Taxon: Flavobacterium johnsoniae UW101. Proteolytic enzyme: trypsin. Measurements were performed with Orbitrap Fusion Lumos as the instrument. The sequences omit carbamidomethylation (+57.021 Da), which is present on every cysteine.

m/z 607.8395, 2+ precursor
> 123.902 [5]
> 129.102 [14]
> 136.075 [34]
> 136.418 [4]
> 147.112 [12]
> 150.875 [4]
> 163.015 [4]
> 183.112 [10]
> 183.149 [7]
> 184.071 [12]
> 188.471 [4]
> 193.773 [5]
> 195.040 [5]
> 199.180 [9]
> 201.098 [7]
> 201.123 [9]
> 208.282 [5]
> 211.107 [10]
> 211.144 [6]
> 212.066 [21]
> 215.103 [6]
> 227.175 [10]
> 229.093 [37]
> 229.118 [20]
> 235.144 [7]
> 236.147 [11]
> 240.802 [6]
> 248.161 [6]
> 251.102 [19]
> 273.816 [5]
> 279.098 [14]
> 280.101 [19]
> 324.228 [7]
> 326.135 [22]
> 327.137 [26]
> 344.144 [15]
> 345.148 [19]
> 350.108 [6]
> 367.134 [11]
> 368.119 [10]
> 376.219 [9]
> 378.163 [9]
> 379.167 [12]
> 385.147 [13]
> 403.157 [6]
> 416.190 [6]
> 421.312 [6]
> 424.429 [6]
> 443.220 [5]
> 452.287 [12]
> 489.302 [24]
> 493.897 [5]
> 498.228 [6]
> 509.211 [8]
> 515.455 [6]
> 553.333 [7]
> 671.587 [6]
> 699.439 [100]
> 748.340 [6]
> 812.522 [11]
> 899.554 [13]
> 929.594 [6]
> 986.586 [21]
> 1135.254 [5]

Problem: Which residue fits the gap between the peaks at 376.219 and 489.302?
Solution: The residue matching the gap of 113.083 is leucine or isoleucine (L/I), residue mass 113.084.

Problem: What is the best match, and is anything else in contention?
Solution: NNSSIPILQTK (99%)

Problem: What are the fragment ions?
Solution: 129.102 is y1-18, 147.112 is y1, 201.098 is a2, 212.066 is b2-17, 229.093 is b2, 248.161 is y2, 324.228 is int IPI, 376.219 is y3, 385.147 is b4-18, 403.157 is b4, 452.287 is int PILQ, 489.302 is y4, 498.228 is b5-18, 553.333 is int PILQT, 699.439 is y6, 812.522 is y7, 899.554 is y8, 986.586 is y9

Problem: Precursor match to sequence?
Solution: By calculation the m/z is 607.8406, which means an error of -1.8 ppm.

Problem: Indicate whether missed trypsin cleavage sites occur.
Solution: None present.

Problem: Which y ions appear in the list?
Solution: y1, y2, y3, y4, y6, y7, y8 and y9.

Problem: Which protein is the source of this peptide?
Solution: Acyltransferase 3 (Fjoh_4804, A5FAG1), residues 4 to 14.